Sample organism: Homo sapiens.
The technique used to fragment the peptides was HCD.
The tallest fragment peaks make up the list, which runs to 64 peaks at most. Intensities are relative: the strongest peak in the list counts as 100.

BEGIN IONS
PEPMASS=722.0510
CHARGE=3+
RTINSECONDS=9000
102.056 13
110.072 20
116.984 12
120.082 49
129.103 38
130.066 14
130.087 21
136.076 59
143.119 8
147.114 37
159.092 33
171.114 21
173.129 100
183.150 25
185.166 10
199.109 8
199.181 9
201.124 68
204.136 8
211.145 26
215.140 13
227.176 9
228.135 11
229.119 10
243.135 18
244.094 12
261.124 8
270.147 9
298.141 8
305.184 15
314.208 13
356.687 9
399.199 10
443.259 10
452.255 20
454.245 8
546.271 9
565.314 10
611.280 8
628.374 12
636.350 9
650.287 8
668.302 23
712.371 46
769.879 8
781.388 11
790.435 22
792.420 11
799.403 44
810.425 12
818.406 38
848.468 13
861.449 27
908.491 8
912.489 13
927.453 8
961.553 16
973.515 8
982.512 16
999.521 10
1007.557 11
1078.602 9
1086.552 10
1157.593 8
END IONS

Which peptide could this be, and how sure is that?
SLLEPRDPVASSLSPYFGTK (prob. 0.99)

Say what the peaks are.
y(1) = 147.114; y(3) = 305.184; y(4) = 452.255; y(6) = 712.371; y(6)++ = 356.687; y(7) = 799.403; y(8) = 912.489; y(9) = 999.521; y(10) = 1086.552; y(11) = 1157.593; y(16)++ = 861.449; y(18)++ = 982.512; b(2) = 201.124; b(3) = 314.208; b(8) = 908.491; b(9) = 1007.557; b(10) = 1078.602; y(1)-H2O = 129.103; y(1)-NH3 = 130.087; y(7)-H2O = 781.388; y(18)-H2O++ = 973.515; a(2) = 173.129; internal VA-CO = 143.119; internal VA = 171.114; internal LL-CO = 199.181; internal LE-CO = 215.140; internal LL = 227.176; internal LE = 243.135; internal PY = 261.124; internal PRDPV = 565.314; internal PRDPVA = 636.350; E immonium = 102.056; F immonium = 120.082; Y immonium = 136.076